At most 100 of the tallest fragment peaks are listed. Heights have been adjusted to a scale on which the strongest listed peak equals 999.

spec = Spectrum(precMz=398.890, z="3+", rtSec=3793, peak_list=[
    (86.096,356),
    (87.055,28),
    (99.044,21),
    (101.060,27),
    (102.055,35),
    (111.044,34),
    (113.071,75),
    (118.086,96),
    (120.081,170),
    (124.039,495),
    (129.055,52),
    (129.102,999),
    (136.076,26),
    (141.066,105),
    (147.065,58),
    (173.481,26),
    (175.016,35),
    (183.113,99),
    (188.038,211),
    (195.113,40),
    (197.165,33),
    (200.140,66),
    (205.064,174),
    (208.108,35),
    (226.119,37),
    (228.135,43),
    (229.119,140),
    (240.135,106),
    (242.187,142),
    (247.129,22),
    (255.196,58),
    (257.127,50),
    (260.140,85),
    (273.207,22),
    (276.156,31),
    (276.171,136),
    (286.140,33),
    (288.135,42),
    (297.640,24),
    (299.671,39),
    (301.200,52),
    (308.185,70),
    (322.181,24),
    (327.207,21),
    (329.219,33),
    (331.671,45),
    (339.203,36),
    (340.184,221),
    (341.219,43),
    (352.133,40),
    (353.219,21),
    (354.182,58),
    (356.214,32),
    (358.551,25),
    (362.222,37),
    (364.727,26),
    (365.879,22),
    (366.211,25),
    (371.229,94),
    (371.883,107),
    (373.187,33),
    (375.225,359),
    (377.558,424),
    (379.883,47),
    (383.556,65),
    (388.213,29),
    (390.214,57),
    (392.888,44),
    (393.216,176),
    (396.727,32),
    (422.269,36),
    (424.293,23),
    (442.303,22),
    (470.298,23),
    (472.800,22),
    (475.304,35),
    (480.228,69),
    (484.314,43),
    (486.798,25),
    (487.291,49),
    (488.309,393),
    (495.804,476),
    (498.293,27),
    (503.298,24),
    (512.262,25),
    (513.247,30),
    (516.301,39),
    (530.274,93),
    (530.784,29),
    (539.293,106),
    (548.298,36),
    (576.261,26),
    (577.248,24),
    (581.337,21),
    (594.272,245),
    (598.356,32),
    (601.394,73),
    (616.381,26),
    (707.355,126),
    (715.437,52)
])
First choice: GM(ox)FKNLLKEV, probability 0.99
Chemical formula: C54H91N13O15S | Matched intensity: 51% | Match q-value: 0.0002 | Neutral mass: 1193.648 Da | Residues whose order the peaks leave open: none
Ion assignments:
* 86.096 = immonium L/I
* 87.055 = immonium N
* 102.055 = immonium E
* 118.086 = y1
* 120.081 = immonium F
* 141.066 = b2-CH4SO
* 205.064 = b2
* 229.119 = y2-H2O
* 247.129 = y2
* 288.135 = b3-CH4SO
* 297.640 = b5(2+)
* 301.200 = y5(2+)
* 341.219 = NLL internal
* 352.133 = b3
* 353.219 = LKE-H2O internal
* 354.182 = b6(2+)
* 371.229 = LKE internal
* 375.225 = y3
* 377.558 = parent-CH4SO(3+)
* 379.883 = y9(3+)
* 390.214 = FKN internal
* 392.888 = parent-H2O(3+)
* 393.216 = parent-NH3(3+)
* 422.269 = y7(2+)
* 470.298 = y4-H2O
* 480.228 = b4
* 484.314 = LLKE internal
* 486.798 = y8-H2O(2+)
* 487.291 = y8-NH3(2+)
* 488.309 = y4
* 495.804 = y8(2+)
* 503.298 = FKNL internal
* 530.274 = b5-CH4SO
* 530.784 = b9-NH3(2+)
* 539.293 = b9(2+)
* 576.261 = b5-H2O
* 577.248 = b5-NH3
* 594.272 = b5
* 601.394 = y5
* 707.355 = b6
* 715.437 = y6

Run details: This sample is of Homo sapiens origin. Sample details: run type: fraction series; strain: SK-N-MC expressing HLA-A*02:01; material: cells; health: Ewing sarcoma; treatment: interferon gamma; dose: 100 IU/mL; time: 24 h; extract: HLA class I peptides (bb7.2 immunoprecipitation); fraction: 3. Protease: none. Fragmentation was carried out by HCD, with Orbitrap Fusion as the instrument.